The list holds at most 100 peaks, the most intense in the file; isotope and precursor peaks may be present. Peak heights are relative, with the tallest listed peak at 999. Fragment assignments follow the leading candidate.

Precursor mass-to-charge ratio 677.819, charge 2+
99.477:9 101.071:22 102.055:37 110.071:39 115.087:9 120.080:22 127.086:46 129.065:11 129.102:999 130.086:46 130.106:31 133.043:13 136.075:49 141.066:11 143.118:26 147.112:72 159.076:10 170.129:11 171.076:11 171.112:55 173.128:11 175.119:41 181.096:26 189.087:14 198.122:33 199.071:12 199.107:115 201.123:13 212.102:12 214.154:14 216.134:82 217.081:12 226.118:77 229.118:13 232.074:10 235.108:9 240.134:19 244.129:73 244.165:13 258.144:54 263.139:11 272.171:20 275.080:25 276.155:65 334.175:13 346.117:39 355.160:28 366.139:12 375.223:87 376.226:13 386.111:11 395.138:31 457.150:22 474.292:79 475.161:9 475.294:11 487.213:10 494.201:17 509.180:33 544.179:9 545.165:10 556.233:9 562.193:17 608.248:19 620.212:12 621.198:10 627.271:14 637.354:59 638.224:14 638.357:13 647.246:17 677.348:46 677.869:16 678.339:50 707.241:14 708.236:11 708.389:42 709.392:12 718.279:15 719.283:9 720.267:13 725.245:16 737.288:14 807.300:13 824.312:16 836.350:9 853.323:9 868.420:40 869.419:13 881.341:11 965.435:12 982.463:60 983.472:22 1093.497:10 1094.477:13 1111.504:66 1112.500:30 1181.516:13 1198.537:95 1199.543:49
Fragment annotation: y1 = 147.112, y2 = 276.155, y3 = 375.223, y4 = 474.292, y5 = 637.354, y6 = 708.389, y7 = 868.420, y8 = 982.463, y9 = 1111.504, y10 = 1198.537, b2 = 244.129, b4 = 487.213, b5 = 647.246, b6 = 718.279, b7 = 881.341, y1-NH3 = 130.086, y2-H2O = 258.144, y8-NH3 = 965.435, y9-H2O = 1093.497, y9-NH3 = 1094.477, y10-NH3 = 1181.516, b2-H2O = 226.118, b3-H2O = 355.160, a1 = 129.102, a2 = 216.134, int SE-CO = 189.087, int SE-H2O = 199.071, int VE-CO = 201.123, int SE = 217.081, int VE = 229.118, int C[+57.0215]A = 232.074, int AY = 235.108, int YV = 263.139, int NC[+57.0215] = 275.080, int AYV = 334.175, int NC[+57.0215]A = 346.117, int C[+57.0215]AY = 395.138, int ENC[+57.0215]A = 475.161, int NC[+57.0215]AY = 509.180, Imm-E = 102.055, Imm-C(cam) = 133.043, Imm-Y = 136.075, a1 13C = 130.106, y3 13C = 376.226, y4 13C = 475.294, y5 13C = 638.357, y6 13C = 709.392, b6 13C = 719.283, y7 13C = 869.419, y8 13C = 983.472, y9 13C = 1112.500, y10 13C = 1199.543
Match: [+57.0215]-VSENC[+57.0215]AYVVEK
Assignment confidence: highly likely, 85%
Elemental formula: C57H91N15O21S | Matched intensity: 73% | Protein match: Superoxide dismutase (PTTT1_LOCUS13902, A0A8J9S3M0) | Protein positions: 198-208 | Protein's organism: Phaeodactylum tricornutum

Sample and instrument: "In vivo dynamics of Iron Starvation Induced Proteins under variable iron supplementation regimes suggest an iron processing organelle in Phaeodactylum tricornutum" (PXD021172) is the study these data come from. Sampled organism(s): Phaeodactylum tricornutum. Sample details: material: cells. The sample was digested using trypsin. What were the spectra measured on? Q Exactive Plus.